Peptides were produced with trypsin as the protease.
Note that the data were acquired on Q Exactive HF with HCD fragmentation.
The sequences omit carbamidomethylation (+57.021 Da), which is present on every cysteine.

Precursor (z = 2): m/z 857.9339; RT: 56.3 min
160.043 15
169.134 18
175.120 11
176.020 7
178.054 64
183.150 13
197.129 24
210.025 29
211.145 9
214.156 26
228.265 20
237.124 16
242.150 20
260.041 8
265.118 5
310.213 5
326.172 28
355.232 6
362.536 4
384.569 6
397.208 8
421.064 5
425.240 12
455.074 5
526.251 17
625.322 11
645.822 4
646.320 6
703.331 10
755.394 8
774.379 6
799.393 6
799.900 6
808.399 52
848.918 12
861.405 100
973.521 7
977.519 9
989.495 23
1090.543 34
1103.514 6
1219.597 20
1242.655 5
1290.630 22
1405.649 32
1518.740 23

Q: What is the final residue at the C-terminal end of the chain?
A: Arginine, R.

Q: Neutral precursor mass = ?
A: 1713.853 Da, i.e. (m/z − 1.00728) × 2.

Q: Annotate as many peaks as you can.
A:
175.120  y_1
861.405  y_7
989.495  y_8
1090.543  y_9
1219.597  y_10
1290.630  y_11
645.822  y_11^2
1405.649  y_12
703.331  y_12^2
1518.740  y_13
808.399  y_14^2
197.129  b_2
310.213  b_3
425.240  b_4
625.322  b_6
799.393  y_14-18^2
169.134  a_2
183.150  int. PI-28
211.145  int. PI
326.172  int. PID
397.208  int. PIDA
526.251  int. PIDAE
646.320  y_11^2+i
799.900  y_14-18^2+i

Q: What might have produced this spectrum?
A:
  VPIDAETKPCTWAAR (confident)